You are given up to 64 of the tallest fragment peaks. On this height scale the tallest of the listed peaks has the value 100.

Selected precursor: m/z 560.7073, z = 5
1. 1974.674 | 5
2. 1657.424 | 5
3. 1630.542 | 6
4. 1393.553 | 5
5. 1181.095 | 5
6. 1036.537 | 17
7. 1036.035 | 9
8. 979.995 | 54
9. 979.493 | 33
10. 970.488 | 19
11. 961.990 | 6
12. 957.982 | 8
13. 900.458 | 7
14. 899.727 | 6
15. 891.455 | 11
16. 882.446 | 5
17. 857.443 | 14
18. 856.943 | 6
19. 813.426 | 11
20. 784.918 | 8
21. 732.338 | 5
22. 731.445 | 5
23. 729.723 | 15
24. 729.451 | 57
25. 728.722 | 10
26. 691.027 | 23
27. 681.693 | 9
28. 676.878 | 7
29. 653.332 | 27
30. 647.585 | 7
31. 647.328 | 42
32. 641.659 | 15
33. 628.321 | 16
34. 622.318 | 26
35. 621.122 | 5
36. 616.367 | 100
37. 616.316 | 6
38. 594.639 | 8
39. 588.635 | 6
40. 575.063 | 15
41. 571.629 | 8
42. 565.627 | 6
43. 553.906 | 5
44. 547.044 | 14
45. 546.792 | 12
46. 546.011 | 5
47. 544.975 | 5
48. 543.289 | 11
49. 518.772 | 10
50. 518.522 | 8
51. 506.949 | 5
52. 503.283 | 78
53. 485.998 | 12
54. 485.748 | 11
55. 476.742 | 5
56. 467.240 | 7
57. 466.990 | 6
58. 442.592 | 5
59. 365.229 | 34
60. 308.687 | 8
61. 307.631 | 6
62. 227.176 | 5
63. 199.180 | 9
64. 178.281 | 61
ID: HLLLIDM(+15.99)HHIITDGSSTGILIGDLAK
Conf.: 45%
Other possibilities: HLLLIDM(+15.99)HHIITDGSSTGILIGDIAK - 45%
Assigned peaks for the leading candidate: 199.180 = int(LL-28) | 227.176 = int(LL) | 308.687 = y6^2 | 365.229 = y7^2 | 503.283 = y5 | 571.629 = b15^3 | 616.367 = y6 | 653.332 = b18^3 | 676.878 = b11^2 | 691.027 = b19^3 | 728.722 = b20^3 | 729.451 = y7 | 784.918 = b13^2 | 813.426 = b14^2 | 856.943 = b15^2 | 891.455 = b16-18^2 | 900.458 = b16^2 | 970.488 = b18-18^2 | 979.493 = b18^2 | 979.995 = b18^2 iso1 | 1036.035 = b19^2 | 1036.537 = b19^2 iso1

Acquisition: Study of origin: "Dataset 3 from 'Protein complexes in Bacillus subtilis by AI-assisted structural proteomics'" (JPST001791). Sample: Bacillus subtilis subsp. subtilis str. 168. Proteins were cut into peptides with trypsin. The mass spectrometer was Orbitrap Fusion Lumos.